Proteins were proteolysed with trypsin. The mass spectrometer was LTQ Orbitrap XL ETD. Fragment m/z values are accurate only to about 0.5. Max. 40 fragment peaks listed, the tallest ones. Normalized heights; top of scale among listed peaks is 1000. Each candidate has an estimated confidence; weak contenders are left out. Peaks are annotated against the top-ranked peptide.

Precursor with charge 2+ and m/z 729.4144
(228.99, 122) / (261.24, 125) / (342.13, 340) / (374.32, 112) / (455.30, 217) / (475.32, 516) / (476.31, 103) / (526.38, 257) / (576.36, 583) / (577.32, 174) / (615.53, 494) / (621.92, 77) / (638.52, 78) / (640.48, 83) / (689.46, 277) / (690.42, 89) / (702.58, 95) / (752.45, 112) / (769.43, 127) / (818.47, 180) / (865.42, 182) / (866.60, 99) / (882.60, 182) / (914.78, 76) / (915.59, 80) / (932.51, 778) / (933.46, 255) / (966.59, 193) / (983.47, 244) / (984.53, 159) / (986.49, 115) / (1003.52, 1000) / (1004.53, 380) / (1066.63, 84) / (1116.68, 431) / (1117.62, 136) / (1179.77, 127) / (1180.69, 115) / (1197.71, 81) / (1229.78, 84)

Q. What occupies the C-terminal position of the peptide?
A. Lysine (K).

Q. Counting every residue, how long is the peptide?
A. The peptide is 13 residues long.

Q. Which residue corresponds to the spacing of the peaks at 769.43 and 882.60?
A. Spacing 113.17 -> leucine or isoleucine (L/I), residue mass 113.08.

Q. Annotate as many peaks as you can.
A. 261.24 -> y2 | 374.32 -> y3 | 475.32 -> y4 | 576.36 -> y5 | 689.46 -> y6 | 818.47 -> y7 | 932.51 -> y8 | 1003.52 -> y9 | 1116.68 -> y10 | 1229.78 -> y11 | 615.53 -> y11++ | 228.99 -> b2 | 342.13 -> b3 | 455.30 -> b4 | 526.38 -> b5 | 640.48 -> b6 | 769.43 -> b7 | 882.60 -> b8 | 983.47 -> b9 | 1197.71 -> b11 | 915.59 -> y8-NH3 | 986.49 -> y9-NH3 | 752.45 -> b7-NH3 | 865.42 -> b8-NH3 | 966.59 -> b9-NH3 | 1066.63 -> b10-H2O | 1179.77 -> b11-H2O | 476.31 -> y4 isotope | 577.32 -> y5 isotope | 690.42 -> y6 isotope | 866.60 -> b8-NH3 isotope | 933.46 -> y8 isotope | 984.53 -> b9 isotope | 1004.53 -> y9 isotope | 1117.62 -> y10 isotope

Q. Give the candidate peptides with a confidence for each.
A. DILLANELTTLNK - near certain, 99%

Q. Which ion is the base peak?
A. At m/z 1003.52 the ion is y9, which denotes the last 9 residues (ANELTTLNK), charge 1+.

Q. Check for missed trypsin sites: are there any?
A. Count: 0.

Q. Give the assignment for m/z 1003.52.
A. It is y9 at m/z 1003.52: the last 9 residues (ANELTTLNK), charge 1+.